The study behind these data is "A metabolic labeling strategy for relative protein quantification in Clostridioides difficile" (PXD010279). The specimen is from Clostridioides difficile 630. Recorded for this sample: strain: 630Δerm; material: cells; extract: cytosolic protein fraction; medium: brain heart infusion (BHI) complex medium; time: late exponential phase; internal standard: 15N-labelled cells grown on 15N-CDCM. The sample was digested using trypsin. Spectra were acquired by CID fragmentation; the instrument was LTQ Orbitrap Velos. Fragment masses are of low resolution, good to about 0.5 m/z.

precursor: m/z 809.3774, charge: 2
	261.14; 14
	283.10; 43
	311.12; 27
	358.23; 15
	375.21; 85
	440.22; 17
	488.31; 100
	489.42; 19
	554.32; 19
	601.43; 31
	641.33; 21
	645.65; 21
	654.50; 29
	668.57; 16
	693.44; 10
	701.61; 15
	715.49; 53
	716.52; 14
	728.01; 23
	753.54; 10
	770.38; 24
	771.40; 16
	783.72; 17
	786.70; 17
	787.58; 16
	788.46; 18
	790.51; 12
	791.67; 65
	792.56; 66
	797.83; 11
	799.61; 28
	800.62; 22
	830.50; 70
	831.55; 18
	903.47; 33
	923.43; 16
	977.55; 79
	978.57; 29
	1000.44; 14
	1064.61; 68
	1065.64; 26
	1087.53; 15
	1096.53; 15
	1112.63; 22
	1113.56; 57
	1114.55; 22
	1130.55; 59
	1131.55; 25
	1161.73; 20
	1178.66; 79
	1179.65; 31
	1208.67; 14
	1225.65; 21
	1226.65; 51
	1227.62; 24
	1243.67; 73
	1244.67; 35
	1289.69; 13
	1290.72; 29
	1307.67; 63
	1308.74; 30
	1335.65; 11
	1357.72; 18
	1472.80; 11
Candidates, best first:
#1 YFENSFDNIINNK, probability 0.99
Mods: none
Molecular formula: C73H104N18O24
Calculated mass: 1616.7471 Da
Bond coverage: 11 of 12
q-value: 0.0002
Protein: Peptidase M20 domain-containing protein 2 (CD630_30990, Q184T6)
Organism: Clostridioides difficile
Fragment assignments:
	261.14; 14 y_2
	283.10; 43 a_2
	311.12; 27 b_2
	358.23; 15 y_3-17 or y_6^2
	375.21; 85 y_3
	440.22; 17 b_3
	488.31; 100 y_4
	489.42; 19 ?
	554.32; 19 b_4
	601.43; 31 y_5
	641.33; 21 b_5
	645.65; 21 ?
	654.50; 29 y_11^2
	668.57; 16 ?
	693.44; 10 ?
	701.61; 15 ?
	715.49; 53 y_6
	716.52; 14 y_6+i
	728.01; 23 y_12^2
	753.54; 10 ?
	770.38; 24 b_6-18
	771.40; 16 ?
	783.72; 17 ?
	786.70; 17 ?
	787.58; 16 ?
	788.46; 18 b_6
	790.51; 12 ?
	791.67; 65 ?
	792.56; 66 ?
	797.83; 11 ?
	799.61; 28 ?
	800.62; 22 ?
	830.50; 70 y_7
	831.55; 18 y_7+i
	903.47; 33 b_7
	923.43; 16 ?
	977.55; 79 y_8
	978.57; 29 y_8+i
	1000.44; 14 b_8-17
	1064.61; 68 y_9
	1065.64; 26 y_9+i
	1087.53; 15 ?
	1096.53; 15 ?
	1112.63; 22 b_9-18
	1113.56; 57 b_9-17
	1114.55; 22 b_9-17+i
	1130.55; 59 b_9
	1131.55; 25 b_9+i
	1161.73; 20 ?
	1178.66; 79 y_10
	1179.65; 31 y_10+i
	1208.67; 14 ?
	1225.65; 21 b_10-18
	1226.65; 51 b_10-17
	1227.62; 24 b_10-17+i
	1243.67; 73 b_10
	1244.67; 35 b_10+i
	1289.69; 13 y_11-18
	1290.72; 29 ?
	1307.67; 63 y_11
	1308.74; 30 y_11+i
	1335.65; 11 ?
	1357.72; 18 b_11
	1472.80; 11 ?